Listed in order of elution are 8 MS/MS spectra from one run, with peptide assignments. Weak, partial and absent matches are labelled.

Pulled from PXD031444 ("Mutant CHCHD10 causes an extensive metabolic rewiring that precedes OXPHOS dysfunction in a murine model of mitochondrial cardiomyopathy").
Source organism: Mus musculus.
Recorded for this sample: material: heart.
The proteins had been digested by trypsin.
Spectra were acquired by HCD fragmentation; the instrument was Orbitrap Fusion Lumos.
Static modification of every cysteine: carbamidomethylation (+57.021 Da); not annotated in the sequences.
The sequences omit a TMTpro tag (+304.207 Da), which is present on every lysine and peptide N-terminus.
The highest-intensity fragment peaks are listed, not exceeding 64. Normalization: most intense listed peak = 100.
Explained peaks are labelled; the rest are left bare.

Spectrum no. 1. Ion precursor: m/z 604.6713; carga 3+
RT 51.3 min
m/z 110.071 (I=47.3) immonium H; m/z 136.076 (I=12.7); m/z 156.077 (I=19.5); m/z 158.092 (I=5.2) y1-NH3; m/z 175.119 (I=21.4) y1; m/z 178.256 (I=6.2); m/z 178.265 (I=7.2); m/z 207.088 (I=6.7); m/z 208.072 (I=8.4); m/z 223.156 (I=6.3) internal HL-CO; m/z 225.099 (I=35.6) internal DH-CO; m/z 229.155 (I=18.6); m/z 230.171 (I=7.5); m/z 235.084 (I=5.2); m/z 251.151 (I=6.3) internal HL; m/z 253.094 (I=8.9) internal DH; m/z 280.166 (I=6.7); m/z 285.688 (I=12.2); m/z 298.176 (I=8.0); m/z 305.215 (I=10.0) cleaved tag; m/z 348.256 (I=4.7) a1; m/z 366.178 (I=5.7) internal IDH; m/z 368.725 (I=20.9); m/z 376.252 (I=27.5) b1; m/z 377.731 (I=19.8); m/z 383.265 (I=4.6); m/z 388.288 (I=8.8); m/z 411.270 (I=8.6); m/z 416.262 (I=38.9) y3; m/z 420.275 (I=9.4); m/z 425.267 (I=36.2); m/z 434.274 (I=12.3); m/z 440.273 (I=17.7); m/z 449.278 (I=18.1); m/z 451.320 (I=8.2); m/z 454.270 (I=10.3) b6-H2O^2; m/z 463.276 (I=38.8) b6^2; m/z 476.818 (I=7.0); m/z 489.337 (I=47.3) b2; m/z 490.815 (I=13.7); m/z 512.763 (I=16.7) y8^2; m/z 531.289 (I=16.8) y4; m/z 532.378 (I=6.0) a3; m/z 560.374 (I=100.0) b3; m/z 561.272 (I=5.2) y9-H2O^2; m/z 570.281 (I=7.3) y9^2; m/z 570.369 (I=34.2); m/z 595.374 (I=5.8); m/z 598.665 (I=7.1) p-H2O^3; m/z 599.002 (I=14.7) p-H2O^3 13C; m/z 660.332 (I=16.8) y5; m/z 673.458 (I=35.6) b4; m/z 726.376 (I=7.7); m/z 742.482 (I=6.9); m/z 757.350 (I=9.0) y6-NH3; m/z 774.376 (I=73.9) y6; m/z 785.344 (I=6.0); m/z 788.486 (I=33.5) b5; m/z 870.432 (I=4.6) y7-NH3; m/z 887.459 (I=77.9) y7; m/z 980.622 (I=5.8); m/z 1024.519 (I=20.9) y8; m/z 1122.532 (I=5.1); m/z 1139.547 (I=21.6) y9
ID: ALAIDHLNEDQLR
Reliability: 99%

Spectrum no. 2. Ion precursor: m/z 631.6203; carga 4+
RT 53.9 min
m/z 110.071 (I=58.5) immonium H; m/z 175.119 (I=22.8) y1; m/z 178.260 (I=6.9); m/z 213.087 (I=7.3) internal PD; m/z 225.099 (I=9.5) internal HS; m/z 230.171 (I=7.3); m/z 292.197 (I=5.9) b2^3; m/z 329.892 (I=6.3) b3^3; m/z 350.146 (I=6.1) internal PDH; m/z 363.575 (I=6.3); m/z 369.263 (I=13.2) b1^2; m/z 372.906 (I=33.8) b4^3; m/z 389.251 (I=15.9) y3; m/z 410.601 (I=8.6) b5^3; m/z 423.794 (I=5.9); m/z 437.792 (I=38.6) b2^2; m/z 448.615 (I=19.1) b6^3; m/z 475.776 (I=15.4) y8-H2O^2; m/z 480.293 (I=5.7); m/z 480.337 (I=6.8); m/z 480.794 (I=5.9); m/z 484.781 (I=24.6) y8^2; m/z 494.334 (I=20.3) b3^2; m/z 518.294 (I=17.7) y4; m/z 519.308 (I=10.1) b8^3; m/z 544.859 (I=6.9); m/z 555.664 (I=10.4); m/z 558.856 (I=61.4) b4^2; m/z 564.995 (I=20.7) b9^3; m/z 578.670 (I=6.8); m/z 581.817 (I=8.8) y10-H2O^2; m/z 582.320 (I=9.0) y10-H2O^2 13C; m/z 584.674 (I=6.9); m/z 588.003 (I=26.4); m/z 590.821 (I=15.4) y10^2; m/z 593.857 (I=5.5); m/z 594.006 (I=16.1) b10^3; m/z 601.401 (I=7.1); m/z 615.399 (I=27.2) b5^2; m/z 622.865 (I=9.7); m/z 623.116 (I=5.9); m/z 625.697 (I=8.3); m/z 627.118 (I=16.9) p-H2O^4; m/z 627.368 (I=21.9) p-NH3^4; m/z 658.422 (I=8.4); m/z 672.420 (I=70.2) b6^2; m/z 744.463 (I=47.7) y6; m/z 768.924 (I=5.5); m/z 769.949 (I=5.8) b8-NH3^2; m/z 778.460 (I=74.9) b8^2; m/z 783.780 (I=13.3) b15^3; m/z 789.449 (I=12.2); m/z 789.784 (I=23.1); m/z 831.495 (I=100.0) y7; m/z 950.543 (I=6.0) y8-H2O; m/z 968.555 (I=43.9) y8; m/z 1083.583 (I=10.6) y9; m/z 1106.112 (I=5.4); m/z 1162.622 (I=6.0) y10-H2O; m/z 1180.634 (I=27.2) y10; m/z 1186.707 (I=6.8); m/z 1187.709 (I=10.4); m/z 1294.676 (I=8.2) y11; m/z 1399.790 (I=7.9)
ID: KHLEINPDHSIIETLR
Reliability: 99%

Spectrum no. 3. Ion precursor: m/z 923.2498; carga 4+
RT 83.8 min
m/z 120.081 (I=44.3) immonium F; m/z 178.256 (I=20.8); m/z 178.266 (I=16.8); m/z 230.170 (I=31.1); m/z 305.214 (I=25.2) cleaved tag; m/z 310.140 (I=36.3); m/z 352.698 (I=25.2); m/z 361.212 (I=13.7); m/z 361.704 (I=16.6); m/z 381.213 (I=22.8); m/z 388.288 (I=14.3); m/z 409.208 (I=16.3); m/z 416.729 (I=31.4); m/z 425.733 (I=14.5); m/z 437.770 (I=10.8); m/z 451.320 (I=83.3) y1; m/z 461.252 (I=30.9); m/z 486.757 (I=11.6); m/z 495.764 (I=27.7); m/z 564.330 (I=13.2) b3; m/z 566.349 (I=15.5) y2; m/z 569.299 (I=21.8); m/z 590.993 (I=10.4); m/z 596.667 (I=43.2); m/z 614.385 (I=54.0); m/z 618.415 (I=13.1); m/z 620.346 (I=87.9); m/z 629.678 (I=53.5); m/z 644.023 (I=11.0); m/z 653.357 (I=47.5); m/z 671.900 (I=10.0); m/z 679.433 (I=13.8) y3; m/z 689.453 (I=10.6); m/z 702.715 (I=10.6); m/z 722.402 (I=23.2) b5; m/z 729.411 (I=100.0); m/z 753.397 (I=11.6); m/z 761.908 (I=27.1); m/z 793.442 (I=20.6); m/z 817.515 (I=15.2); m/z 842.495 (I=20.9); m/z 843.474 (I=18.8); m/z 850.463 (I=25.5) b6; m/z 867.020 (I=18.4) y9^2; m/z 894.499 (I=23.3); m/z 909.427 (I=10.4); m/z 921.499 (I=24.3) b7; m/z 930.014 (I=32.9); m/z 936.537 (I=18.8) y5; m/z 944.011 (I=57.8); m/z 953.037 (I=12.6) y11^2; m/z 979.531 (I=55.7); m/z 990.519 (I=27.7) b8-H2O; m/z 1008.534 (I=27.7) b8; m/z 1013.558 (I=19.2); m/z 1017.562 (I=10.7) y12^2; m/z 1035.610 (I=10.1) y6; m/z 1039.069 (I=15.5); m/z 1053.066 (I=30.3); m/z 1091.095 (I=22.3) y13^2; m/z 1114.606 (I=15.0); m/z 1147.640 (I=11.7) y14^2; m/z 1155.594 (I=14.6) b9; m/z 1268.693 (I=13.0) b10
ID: GTTGTQASFLQLFEGDHQKVEQLDK
Reliability: 90%
Likely interfering peptide: FSKEEIDQM[Oxidation]FAAFPPDVTGNLDYK/4 at m/z 923.49, with 614.385: y2 | 729.411: y3 | 842.495: y4 | 1013.558: y6 | 1114.606: y7

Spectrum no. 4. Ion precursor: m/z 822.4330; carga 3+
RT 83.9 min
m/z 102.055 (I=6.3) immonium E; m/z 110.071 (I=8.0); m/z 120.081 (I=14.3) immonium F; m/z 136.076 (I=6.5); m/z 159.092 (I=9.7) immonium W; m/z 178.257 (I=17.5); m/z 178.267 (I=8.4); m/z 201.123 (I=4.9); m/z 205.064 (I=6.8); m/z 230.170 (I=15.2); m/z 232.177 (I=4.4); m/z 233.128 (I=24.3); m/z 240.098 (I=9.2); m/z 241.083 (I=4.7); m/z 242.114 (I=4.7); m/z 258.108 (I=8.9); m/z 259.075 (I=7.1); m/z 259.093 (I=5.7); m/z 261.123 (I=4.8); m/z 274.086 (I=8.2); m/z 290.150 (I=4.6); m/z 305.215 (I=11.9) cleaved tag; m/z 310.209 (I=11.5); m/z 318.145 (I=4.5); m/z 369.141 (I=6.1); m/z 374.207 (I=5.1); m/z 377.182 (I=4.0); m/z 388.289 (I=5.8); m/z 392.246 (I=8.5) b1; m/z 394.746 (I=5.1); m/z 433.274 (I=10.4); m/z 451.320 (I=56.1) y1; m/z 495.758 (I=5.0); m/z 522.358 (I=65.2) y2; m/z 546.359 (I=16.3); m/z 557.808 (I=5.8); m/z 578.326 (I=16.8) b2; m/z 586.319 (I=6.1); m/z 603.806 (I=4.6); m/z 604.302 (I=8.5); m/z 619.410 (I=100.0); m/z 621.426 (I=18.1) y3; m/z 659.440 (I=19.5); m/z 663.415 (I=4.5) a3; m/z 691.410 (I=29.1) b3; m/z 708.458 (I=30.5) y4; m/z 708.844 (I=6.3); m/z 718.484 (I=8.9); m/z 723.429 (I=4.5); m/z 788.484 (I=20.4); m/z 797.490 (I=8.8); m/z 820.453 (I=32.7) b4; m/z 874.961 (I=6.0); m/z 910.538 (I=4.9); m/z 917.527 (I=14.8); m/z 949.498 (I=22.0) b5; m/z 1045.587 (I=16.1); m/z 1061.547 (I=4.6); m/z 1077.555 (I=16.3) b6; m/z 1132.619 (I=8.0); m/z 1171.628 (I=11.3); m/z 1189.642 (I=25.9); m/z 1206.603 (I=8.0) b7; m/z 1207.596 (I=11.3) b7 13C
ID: SWIEEQEM[Oxidation]GSFLSVAK
Reliability: 99%

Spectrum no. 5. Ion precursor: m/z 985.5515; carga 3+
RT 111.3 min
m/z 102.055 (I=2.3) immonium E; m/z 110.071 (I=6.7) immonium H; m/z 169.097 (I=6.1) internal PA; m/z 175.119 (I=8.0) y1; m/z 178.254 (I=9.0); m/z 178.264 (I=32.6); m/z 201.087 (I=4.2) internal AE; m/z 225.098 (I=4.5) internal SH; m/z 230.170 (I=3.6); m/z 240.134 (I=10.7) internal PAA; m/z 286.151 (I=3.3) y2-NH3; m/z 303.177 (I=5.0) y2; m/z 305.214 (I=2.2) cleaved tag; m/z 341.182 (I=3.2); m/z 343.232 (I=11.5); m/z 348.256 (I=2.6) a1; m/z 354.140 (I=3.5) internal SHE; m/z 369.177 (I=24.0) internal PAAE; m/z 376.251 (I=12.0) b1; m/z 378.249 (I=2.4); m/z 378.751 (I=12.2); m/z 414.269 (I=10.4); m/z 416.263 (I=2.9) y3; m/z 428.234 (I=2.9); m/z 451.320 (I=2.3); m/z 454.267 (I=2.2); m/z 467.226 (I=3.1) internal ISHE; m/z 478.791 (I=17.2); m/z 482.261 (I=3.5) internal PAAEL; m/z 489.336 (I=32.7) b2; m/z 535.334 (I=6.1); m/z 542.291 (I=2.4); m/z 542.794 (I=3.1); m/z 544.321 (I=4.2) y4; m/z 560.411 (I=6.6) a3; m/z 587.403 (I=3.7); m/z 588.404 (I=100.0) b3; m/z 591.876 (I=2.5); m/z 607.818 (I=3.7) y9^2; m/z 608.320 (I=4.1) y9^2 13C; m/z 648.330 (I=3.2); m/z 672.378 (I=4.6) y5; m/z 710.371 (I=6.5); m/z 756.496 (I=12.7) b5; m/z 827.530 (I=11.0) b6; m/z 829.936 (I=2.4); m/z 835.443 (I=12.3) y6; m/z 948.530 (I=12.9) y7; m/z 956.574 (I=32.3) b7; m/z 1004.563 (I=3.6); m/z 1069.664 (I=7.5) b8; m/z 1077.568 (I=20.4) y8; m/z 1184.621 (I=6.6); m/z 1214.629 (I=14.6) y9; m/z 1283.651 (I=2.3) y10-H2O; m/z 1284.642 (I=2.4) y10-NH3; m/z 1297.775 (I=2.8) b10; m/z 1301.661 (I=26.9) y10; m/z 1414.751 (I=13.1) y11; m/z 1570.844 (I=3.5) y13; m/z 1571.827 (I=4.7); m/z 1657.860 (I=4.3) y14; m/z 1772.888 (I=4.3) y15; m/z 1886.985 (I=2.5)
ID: ALVPAAELLDSGVISHELYQQLQR
Reliability: 99%

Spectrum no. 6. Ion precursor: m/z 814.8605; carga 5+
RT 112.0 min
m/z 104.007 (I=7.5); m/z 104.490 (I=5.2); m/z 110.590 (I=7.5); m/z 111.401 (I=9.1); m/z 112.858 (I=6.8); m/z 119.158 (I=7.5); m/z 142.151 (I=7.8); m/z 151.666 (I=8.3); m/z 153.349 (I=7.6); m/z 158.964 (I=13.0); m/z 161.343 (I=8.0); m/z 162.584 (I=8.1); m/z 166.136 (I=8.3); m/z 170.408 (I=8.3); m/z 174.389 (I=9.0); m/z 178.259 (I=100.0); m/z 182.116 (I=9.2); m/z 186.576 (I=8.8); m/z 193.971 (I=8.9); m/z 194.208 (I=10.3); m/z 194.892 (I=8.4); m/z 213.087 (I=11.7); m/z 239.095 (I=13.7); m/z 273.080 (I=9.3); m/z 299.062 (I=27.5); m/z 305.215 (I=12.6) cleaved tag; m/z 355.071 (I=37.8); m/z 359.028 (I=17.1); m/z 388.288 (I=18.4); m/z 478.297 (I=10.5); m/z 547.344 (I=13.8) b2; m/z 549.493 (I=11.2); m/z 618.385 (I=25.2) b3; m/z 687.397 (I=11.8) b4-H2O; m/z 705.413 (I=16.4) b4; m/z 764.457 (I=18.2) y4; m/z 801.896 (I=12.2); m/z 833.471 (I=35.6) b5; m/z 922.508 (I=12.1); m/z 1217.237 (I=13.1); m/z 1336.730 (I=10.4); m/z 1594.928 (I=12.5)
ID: ELASQPDVDGFLVGGASLKPEFVDIINAKQ
Reliability: 60%

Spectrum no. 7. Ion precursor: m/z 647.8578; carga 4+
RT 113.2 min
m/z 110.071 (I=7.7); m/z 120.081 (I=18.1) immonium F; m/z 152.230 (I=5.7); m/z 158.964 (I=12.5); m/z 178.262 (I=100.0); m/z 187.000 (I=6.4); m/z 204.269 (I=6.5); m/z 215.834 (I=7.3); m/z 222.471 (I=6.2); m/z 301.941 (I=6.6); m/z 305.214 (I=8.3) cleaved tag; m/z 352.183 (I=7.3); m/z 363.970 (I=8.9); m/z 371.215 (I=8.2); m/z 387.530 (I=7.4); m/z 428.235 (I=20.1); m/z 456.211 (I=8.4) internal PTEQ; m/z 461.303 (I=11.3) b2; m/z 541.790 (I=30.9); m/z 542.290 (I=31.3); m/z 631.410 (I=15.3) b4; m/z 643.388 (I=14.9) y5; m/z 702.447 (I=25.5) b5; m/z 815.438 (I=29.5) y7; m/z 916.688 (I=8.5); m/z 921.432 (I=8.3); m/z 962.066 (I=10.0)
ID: VGIGAFPTEQINEIGDLLQNR
Reliability: 90%

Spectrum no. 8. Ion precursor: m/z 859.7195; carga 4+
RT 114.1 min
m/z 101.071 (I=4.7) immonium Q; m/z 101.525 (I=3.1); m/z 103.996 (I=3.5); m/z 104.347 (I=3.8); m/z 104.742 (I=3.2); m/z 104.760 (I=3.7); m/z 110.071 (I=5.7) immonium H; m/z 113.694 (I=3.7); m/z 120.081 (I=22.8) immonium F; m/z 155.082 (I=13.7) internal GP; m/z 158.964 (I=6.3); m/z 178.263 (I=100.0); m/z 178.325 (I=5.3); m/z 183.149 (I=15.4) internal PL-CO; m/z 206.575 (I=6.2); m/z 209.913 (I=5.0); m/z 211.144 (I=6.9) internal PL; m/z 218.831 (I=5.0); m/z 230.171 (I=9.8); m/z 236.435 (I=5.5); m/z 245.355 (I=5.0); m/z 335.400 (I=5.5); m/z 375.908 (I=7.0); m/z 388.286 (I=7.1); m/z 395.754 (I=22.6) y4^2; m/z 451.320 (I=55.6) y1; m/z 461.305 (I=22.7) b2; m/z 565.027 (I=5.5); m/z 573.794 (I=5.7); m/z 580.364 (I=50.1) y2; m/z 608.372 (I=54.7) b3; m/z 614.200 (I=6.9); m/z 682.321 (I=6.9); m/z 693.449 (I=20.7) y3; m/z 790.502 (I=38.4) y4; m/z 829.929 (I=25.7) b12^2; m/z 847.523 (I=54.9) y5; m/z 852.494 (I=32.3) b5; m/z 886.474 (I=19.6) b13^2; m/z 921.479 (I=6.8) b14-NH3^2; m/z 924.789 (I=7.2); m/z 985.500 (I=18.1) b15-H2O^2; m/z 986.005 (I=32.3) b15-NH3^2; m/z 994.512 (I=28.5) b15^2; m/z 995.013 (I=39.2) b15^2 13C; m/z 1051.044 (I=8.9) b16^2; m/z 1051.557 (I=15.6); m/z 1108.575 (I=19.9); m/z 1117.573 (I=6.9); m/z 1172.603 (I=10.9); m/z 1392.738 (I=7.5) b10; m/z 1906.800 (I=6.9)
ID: GVFPFPEVSQHELSEINQFVGPLEK
Reliability: 99%